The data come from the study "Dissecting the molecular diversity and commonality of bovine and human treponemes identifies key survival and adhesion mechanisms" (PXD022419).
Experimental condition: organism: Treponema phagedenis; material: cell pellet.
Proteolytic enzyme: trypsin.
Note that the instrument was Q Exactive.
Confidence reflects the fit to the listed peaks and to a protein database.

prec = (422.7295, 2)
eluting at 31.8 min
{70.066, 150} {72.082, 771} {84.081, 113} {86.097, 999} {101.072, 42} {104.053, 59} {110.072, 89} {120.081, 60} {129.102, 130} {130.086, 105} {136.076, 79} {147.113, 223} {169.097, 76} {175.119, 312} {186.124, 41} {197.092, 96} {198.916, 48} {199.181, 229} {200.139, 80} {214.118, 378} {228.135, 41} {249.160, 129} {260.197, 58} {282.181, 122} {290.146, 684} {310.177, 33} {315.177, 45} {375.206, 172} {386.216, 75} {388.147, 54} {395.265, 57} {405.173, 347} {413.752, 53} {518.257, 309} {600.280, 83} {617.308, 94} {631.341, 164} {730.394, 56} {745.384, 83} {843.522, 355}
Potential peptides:
  VNIIN[Deamidated]DR	high
Molecular formula: C35H61N11O13; Theoretical neutral mass: 843.4450 Da; Mass error: -0.7 ppm; Backbone bonds with an ion: 6 of 6; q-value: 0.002
Fragment ions:
72.08,immonium V
86.10,immonium L/I
175.12,y1
186.12,a2
197.09,b2-NH3
200.14,NI-CO internal
214.12,b2
228.14,NI internal
290.15,y2
310.18,b3-NH3
388.15,y3-NH3
405.17,y3
518.26,y4
631.34,y5
745.38,y6